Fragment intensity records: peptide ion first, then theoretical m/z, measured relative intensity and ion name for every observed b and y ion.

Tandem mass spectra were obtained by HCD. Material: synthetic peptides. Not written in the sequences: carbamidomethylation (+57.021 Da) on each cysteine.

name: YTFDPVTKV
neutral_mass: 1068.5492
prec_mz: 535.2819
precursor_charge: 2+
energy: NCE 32
peak_list:
  118.086: 15  # y1
  246.181: 202  # y2
  265.118: 349  # b2
  272.179: 78  # y5++
  329.692: 5  # y6++
  347.229: 331  # y3
  412.187: 7  # b3
  446.297: 39  # y4
  453.750: 6  # y8++
  476.742: 6  # b8++
  527.214: 62  # b4
  543.350: 999  # y5
  624.266: 10  # b5
  658.377: 197  # y6
  723.335: 19  # b6
  805.445: 446  # y7
  824.383: 10  # b7
  906.493: 263  # y8

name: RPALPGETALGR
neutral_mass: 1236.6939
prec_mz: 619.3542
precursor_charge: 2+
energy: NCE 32
peak_list:
  175.119: 271  # y1
  232.140: 55  # y2
  254.161: 54  # b2
  325.198: 35  # b3
  345.224: 37  # y3
  400.717: 61  # y8++
  411.727: 77  # b8++
  438.282: 98  # b4
  447.246: 37  # b9++
  517.309: 258  # y5
  541.304: 72  # y11++
  592.357: 24  # b6
  703.373: 54  # y7
  721.399: 233  # b7
  800.426: 430  # y8
  822.447: 74  # b8
  893.484: 244  # b9
  913.510: 68  # y9
  984.547: 127  # y10
  1006.568: 171  # b10
  1063.589: 256  # b11
  1081.600: 999  # y11

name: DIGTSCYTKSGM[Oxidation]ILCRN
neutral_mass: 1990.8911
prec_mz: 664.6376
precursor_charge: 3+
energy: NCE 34
peak_list:
  133.061: 546  # y1
  225.100: 47  # y3++
  229.118: 999  # b2
  286.140: 343  # b3
  289.162: 180  # y2
  387.187: 125  # b4
  449.193: 422  # y3
  547.776: 255  # y9++
  562.277: 581  # y4
  598.300: 258  # y10++
  675.361: 258  # y5
  679.831: 344  # y11++
  759.847: 239  # y12++
  803.363: 351  # y13++
  822.396: 168  # y6
  853.887: 84  # y14++
  879.418: 203  # y7
  882.397: 608  # y15++
  966.450: 400  # y8
  1094.545: 168  # y9

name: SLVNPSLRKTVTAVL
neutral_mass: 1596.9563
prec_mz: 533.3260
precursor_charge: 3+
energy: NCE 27
peak_list:
  132.102: 151  # y1
  201.123: 370  # b2
  231.170: 45  # y2
  300.192: 71  # b3
  302.207: 3  # y3
  403.255: 5  # y4
  414.235: 32  # b4
  498.303: 5  # b9++
  511.287: 4  # b5
  544.345: 6  # y10++
  548.827: 7  # b10++
  592.872: 201  # y11++
  598.362: 6  # b11++
  648.885: 6  # b12++
  649.893: 319  # y12++
  684.404: 52  # b13++
  699.427: 999  # y13++
  711.404: 6  # b7
  733.938: 48  # b14++
  755.969: 20  # y14++
  995.600: 11  # b9
  1096.647: 3  # b10
  1184.736: 13  # y11

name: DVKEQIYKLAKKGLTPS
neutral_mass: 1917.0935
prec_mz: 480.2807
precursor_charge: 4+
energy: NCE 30
peak_list:
  106.050: 118  # y1
  203.103: 981  # y2
  215.103: 149  # b2
  300.653: 26  # b5++
  304.150: 39  # y3
  343.198: 45  # b3
  417.234: 14  # y4
  457.787: 10  # y9++
  472.240: 70  # b4
  482.289: 30  # b12+++
  482.961: 18  # y13+++
  521.835: 19  # y10++
  538.991: 56  # b14+++
  559.316: 62  # b9++
  568.673: 129  # y15+++
  572.673: 999  # b15+++
  600.299: 190  # b5
  601.696: 15  # y16+++
  602.351: 26  # y6
  603.366: 94  # y11++
  605.024: 28  # b16+++
  659.908: 24  # y12++
  730.446: 15  # y7
  788.459: 22  # y14++
  801.483: 20  # y8
  876.446: 42  # b7

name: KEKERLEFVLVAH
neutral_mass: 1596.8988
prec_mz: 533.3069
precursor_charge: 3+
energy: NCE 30
peak_list:
  156.077: 999  # y1
  227.114: 319  # y2
  258.145: 31  # b2
  326.182: 63  # y3
  336.195: 15  # b5++
  386.240: 8  # b3
  392.737: 7  # b6++
  439.266: 69  # y4
  457.259: 65  # b7++
  530.793: 53  # b8++
  538.335: 34  # y5
  542.319: 27  # y9++
  580.327: 235  # b9++
  606.840: 68  # y10++
  636.869: 465  # b10++
  670.888: 313  # y11++
  671.383: 256  # b5
  685.403: 31  # y6
  686.403: 364  # b11++
  721.922: 382  # b12++
  735.409: 457  # y12++
  814.446: 12  # y7
  913.510: 6  # b7
  1060.579: 10  # b8
  1159.647: 19  # b9
  1272.731: 24  # b10

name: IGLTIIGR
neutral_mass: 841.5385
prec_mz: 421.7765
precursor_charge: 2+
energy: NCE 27
peak_list:
  171.113: 221  # b2
  175.119: 33  # y1
  229.658: 10  # y4++
  232.140: 91  # y2
  280.182: 13  # y5++
  284.197: 76  # b3
  336.724: 27  # y6++
  345.224: 265  # y3
  385.245: 65  # b4
  458.309: 387  # y4
  498.329: 18  # b5
  559.356: 814  # y5
  672.440: 277  # y6
  729.462: 999  # y7

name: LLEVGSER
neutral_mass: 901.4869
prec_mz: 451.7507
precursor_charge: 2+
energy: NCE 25
peak_list:
  175.119: 37  # y1
  227.175: 469  # b2
  304.162: 11  # y2
  338.667: 14  # y6++
  356.218: 179  # b3
  391.194: 35  # y3
  395.209: 61  # y7++
  448.215: 375  # y4
  455.286: 29  # b4
  547.283: 371  # y5
  676.326: 999  # y6
  789.410: 151  # y7

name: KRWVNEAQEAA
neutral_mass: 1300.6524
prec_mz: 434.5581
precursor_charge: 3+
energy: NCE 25
peak_list:
  161.092: 149  # y2
  407.222: 36  # b6++
  442.741: 196  # b7++
  506.770: 548  # b8++
  570.351: 33  # b4
  571.291: 999  # b9++
  606.810: 213  # b10++
  813.437: 56  # b6
  884.474: 92  # b7
  1012.532: 39  # b8

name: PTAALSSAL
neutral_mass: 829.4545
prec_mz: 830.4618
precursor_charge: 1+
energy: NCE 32
peak_list:
  199.108: 140  # b2
  203.139: 41  # y2
  270.145: 399  # b3
  341.182: 999  # b4
  377.203: 44  # y4
  454.266: 279  # b5
  541.298: 130  # b6
  628.330: 35  # b7
  699.367: 75  # b8

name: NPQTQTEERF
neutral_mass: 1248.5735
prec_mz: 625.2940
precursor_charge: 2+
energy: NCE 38
peak_list:
  166.086: 42  # y1
  212.103: 166  # b2
  322.187: 218  # y2
  340.162: 157  # b3
  405.193: 16  # y6++
  441.209: 36  # b4
  451.230: 438  # y3
  519.746: 5  # y8++
  542.755: 13  # b9++
  568.273: 137  # y9++
  580.273: 235  # y4
  681.320: 594  # y5
  809.379: 397  # y6
  910.427: 999  # y7
  1038.485: 258  # y8
  1135.538: 28  # y9

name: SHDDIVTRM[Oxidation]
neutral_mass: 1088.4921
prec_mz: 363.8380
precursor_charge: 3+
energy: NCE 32
peak_list:
  166.053: 280  # y1
  225.098: 684  # b2
  322.154: 78  # y2
  340.125: 230  # b3
  423.202: 847  # y3
  455.152: 999  # b4
  522.270: 177  # y4
  568.236: 240  # b5

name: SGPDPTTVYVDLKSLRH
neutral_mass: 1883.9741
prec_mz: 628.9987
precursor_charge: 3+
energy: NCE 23
peak_list:
  145.061: 46  # b2
  156.077: 51  # y1
  242.114: 42  # b3
  312.178: 6  # y2
  320.698: 9  # y5++
  357.140: 214  # b4
  377.240: 72  # y6++
  434.754: 9  # y7++
  454.193: 7  # b5
  484.288: 7  # y8++
  512.294: 38  # y4
  555.241: 5  # b6
  565.819: 27  # y9++
  615.354: 27  # y10++
  640.389: 16  # y5
  656.289: 5  # b7
  665.878: 47  # y11++
  716.401: 55  # y12++
  753.473: 12  # y6
  755.357: 9  # b8
  764.928: 999  # y13++
  822.441: 162  # y14++
  865.460: 12  # b16++
  868.500: 11  # y7
  870.968: 101  # y15++
  899.478: 11  # y16++
  967.568: 10  # y8
  1130.632: 15  # y9
  1132.516: 15  # b11